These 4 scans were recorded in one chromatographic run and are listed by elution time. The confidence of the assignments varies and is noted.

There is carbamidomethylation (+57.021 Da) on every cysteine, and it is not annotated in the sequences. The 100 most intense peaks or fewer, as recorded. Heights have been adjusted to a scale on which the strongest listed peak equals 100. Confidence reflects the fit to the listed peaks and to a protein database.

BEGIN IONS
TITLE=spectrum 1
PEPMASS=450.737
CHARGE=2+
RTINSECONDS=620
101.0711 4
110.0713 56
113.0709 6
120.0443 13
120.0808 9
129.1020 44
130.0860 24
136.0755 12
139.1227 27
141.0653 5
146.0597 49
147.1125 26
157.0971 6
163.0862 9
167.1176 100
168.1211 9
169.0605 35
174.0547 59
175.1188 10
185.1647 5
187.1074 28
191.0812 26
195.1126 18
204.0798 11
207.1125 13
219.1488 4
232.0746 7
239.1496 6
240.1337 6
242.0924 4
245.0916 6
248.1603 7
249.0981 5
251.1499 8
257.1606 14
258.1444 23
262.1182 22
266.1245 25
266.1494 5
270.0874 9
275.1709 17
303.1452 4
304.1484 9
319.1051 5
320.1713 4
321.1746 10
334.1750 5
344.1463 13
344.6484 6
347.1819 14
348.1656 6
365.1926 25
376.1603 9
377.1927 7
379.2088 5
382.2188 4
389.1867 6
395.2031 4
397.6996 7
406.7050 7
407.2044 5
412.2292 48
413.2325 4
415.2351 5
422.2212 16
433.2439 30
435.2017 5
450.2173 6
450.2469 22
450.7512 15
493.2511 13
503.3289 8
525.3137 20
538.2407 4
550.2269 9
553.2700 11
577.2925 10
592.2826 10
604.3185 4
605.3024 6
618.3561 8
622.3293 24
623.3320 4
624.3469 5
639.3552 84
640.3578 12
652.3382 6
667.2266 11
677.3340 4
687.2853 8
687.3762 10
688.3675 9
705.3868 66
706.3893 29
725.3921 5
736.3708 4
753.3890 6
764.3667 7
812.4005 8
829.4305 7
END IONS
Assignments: 101.0711: imm. Q | 110.0713: imm. H | 129.1020: y1-H2O | 130.0860: y1-NH3 | 147.1125: y1 | 257.1606: y2-H2O | 258.1444: y2-NH3 | 262.1182: b2 | 275.1709: y2 | 348.1656: a3 | 365.1926: internal NLH | 376.1603: b3 | 379.2088: internal LHQ | 395.2031: y3-NH3 | 406.7050: y6-NH3²⁺ | 407.2044: y6-NH3²⁺ iso1 | 412.2292: y3 | 413.2325: y3 iso1 | 493.2511: internal NLHQ | 525.3137: y4 | 622.3293: y5-NH3 | 623.3320: y5-NH3 iso1 | 639.3552: y5 | 640.3578: y5 iso1 | 812.4005: y6-NH3 | 829.4305: y6
Candidates, best first: {"AW[Trp->Kynurenin]NLHQK": "90%"}
Modifications: oxidation to kynurenine on W2
Cleavages seen: 6 of 6
Neutral mass: 899.459 Da

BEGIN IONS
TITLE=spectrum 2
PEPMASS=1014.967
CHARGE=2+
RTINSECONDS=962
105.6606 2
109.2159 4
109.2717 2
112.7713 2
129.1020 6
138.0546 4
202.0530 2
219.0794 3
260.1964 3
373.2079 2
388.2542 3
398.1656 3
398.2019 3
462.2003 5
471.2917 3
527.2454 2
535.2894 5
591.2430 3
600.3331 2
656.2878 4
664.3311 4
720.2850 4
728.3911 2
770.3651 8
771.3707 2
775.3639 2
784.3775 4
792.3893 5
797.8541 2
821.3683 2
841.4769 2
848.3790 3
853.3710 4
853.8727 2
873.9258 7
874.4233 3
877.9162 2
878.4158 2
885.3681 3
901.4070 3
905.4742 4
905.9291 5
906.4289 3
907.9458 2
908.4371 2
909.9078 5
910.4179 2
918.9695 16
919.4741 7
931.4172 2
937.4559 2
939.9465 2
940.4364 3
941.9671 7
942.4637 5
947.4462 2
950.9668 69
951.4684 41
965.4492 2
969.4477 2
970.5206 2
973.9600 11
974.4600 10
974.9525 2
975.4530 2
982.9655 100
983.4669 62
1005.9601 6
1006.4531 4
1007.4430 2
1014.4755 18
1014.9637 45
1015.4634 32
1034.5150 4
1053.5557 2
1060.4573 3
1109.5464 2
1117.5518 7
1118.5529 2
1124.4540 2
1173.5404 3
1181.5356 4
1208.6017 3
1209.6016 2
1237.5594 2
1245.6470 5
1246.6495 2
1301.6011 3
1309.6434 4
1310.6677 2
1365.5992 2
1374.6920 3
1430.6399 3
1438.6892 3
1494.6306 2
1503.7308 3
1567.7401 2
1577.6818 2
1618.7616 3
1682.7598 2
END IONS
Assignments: 129.1020: y1-H2O | 219.0794: b2 | 260.1964: y2 | 388.2542: y3 | 398.2019: b4-CH4SO | 462.2003: b4 | 527.2454: b5-CH4SO | 591.2430: b5 | 656.2878: b6-CH4SO | 720.2850: b6 | 775.3639: y12-H2O²⁺ | 784.3775: b7-CH4SO | 848.3790: b7 | 885.3681: b14²⁺ | 905.9291: y14²⁺ | 906.4289: y14²⁺ iso1 | 982.9655: precursor-CH4SO²⁺ | 983.4669: precursor-CH4SO²⁺ iso1 | 1005.9601: precursor-H2O²⁺ | 1006.4531: precursor-H2O²⁺ iso1 | 1014.9637: precursor²⁺ | 1015.4634: precursor²⁺ iso1 | 1309.6434: y10 | 1438.6892: y11 | 1567.7401: y12 | 1577.6818: b13-CH4SO | 1682.7598: y13
Candidates, best first: {"AM[Oxidation]KDEEKM[Dioxidation]ELQEMQLK": "15%", "AM[Oxidation]KDEEKM[Dioxidation]EIQEMQLK": "15%", "AM[Oxidation]KDEEKMELQEM[Dioxidation]QLK": "10%"}
Neutral mass: 2027.919 Da

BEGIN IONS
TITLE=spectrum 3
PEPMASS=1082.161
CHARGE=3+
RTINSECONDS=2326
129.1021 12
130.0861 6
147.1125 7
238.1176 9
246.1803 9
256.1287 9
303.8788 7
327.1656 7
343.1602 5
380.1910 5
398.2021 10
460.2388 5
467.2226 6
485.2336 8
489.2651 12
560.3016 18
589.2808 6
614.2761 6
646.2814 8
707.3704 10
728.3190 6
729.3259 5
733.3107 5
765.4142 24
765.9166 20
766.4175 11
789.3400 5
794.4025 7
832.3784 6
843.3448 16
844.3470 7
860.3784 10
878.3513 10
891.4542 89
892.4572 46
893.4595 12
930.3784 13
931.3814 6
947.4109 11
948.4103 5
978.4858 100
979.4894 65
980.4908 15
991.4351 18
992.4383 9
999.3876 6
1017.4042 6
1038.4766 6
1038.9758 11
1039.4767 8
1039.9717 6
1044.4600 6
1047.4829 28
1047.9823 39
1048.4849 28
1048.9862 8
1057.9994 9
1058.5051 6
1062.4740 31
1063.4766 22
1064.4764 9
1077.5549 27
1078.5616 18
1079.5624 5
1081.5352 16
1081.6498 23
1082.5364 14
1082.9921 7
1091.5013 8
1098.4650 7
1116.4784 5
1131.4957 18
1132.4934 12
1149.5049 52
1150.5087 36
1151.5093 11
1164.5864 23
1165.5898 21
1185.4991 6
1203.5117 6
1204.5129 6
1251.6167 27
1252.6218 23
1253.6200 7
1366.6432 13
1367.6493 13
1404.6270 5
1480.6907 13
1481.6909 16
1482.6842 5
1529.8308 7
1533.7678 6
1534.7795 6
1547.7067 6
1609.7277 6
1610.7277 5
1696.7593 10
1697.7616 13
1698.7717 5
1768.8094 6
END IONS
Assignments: 129.1021: y1-H2O | 130.0861: y1-NH3 | 147.1125: y1 | 238.1176: internal ASP-H2O | 246.1803: y2 | 256.1287: internal ASP | 327.1656: internal PGTA | 343.1602: internal NEV | 398.2021: internal PGTAA | 460.2388: b4 | 485.2336: internal PGTAAS | 489.2651: y4 | 560.3016: y5 | 589.2808: b5 | 646.2814: internal PSFANE | 707.3704: y6 | 794.4025: y7 | 878.3513: b7 | 891.4542: y8 | 892.4572: y8 iso1 | 893.4595: y8 iso2 | 978.4858: y9 | 979.4894: y9 iso1 | 980.4908: y9 iso2 | 991.4351: b8 | 992.4383: b8 iso1 | 1038.4766: y21-H2O²⁺ | 1038.9758: y21-NH3²⁺ | 1039.4767: y21-NH3²⁺ iso1 | 1039.9717: y21-NH3²⁺ iso2 | 1044.4600: b9-H2O | 1047.4829: y21²⁺ | 1047.9823: y21²⁺ iso1 | 1048.4849: y21²⁺ iso2 | 1048.9862: y21²⁺ iso3 | 1062.4740: b9 | 1063.4766: b9 iso1 | 1064.4764: b9 iso2 | 1077.5549: y10 | 1078.5616: y10 iso1 | 1079.5624: y10 iso2 | 1131.4957: b10-H2O | 1132.4934: b10-H2O iso1 | 1149.5049: b10 | 1150.5087: b10 iso1 | 1151.5093: b10 iso2 | 1164.5864: y11 | 1165.5898: y11 iso1 | 1251.6167: y12 | 1252.6218: y12 iso1 | 1253.6200: y12 iso2 | 1366.6432: y13 | 1367.6493: y13 iso1 | 1404.6270: b13 | 1480.6907: y14 | 1481.6909: y14 iso1 | 1482.6842: y14 iso2 | 1609.7277: y15 | 1610.7277: y15 iso1 | 1696.7593: y16 | 1697.7616: y16 iso1 | 1698.7717: y16 iso2
Candidates, best first: {"TTKEECELASPGTAASENDSSVSPSFANEVK picked at isotope +2": "99%"}
Modifications: only the fixed ones
Cleavages seen: 22 of 30
Neutral mass: 3243.461 Da (M+2 peak)

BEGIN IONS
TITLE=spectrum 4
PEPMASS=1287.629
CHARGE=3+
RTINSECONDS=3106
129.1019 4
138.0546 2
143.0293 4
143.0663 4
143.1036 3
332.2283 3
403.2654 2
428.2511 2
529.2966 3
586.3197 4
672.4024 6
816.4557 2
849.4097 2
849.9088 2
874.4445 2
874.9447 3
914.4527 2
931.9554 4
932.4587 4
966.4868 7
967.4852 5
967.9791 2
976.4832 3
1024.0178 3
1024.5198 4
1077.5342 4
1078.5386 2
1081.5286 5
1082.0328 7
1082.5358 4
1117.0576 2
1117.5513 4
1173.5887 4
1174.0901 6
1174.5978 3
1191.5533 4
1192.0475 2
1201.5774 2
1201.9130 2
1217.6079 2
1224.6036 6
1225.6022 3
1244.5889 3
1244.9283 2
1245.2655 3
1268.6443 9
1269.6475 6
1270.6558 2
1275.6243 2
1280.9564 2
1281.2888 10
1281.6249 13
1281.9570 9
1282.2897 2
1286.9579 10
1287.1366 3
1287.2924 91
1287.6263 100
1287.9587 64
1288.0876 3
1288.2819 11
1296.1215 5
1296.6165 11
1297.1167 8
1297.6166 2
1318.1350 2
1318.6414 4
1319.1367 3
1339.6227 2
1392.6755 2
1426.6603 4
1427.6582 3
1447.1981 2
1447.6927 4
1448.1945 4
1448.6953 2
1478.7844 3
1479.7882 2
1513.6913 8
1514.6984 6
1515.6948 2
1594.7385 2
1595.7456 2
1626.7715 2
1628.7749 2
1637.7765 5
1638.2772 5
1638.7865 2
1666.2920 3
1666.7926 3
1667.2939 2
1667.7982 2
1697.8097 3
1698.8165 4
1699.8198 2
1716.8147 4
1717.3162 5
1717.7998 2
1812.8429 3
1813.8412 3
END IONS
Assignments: 129.1019: y1-H2O | 332.2283: y3 | 403.2654: y4 | 428.2511: b4 | 529.2966: b5 | 586.3197: b6 | 672.4024: y7 | 816.4557: y9 | 849.4097: y17²⁺ | 849.9088: y17²⁺ iso1 | 874.4445: b18²⁺ | 874.9447: b18²⁺ iso1 | 931.9554: b19²⁺ | 932.4587: b19²⁺ iso1 | 966.4868: b10 | 967.4852: b10 iso1 | 976.4832: y10 | 1024.0178: b21²⁺ | 1024.5198: b21²⁺ iso1 | 1077.5342: y11 | 1078.5386: y11 iso1 | 1081.5286: b22²⁺ | 1082.0328: b22²⁺ iso1 | 1082.5358: b22²⁺ iso2 | 1117.0576: b23²⁺ | 1117.5513: b23²⁺ iso1 | 1173.5887: b24²⁺ | 1174.0901: b24²⁺ iso1 | 1174.5978: b24²⁺ iso2 | 1224.6036: y12 | 1225.6022: y12 iso1 | 1268.6443: b13 | 1269.6475: b13 iso1 | 1270.6558: b13 iso2 | 1280.9564: precursor-H2O³⁺ | 1281.2888: precursor-NH3³⁺ | 1281.6249: precursor-NH3³⁺ iso1 | 1281.9570: precursor-NH3³⁺ iso2 | 1282.2897: precursor-NH3³⁺ iso3 | 1286.9579: precursor³⁺ | 1287.2924: precursor³⁺ iso1 | 1287.6263: precursor³⁺ iso2 | 1287.9587: precursor³⁺ iso3 | 1296.1215: y26²⁺ | 1296.6165: y26²⁺ iso1 | 1297.1167: y26²⁺ iso2 | 1297.6166: y26²⁺ iso3 | 1318.1350: b27²⁺ | 1318.6414: b27²⁺ iso1 | 1319.1367: b27²⁺ iso2 | 1339.6227: y13 | 1426.6603: y14 | 1427.6582: y14 iso1 | 1447.1981: y29²⁺ | 1447.6927: y29²⁺ iso1 | 1448.1945: y29²⁺ iso2 | 1448.6953: y29²⁺ iso3 | 1478.7844: b15 | 1479.7882: b15 iso1 | 1513.6913: y15 | 1514.6984: y15 iso1 | 1515.6948: y15 iso2 | 1626.7715: y16 | 1628.7749: y33-NH3²⁺ | 1697.8097: y17 | 1698.8165: y17 iso1 | 1699.8198: y17 iso2 | 1812.8429: y18 | 1813.8412: y18 iso1
Candidates, best first: {"KEGITGPPADSSKPIGPDDAIDALSSDFTCGSPTAAGKK picked at isotope +2": "99%"}
Modifications: only the fixed ones
Cleavages seen: 21 of 38
Neutral mass: 3859.865 Da (M+2 peak)

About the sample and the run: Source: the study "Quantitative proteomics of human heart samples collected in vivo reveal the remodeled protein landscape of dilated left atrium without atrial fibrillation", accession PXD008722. Species of origin: Homo sapiens. Deep label-free proteomics of cardiac biopsies taken during mitral valve surgery from patients with mitral valve regurgitation and dilated left atrium but no atrial fibrillation, comparing right atrium, left atrium and left ventricle. These runs cover only right atrial biopsies from three individuals, each pre-fractionated into 12 high-pH fractions. The protein sample was treated with trypsin for digestion. Instrument: Q Exactive (fragmentation by HCD).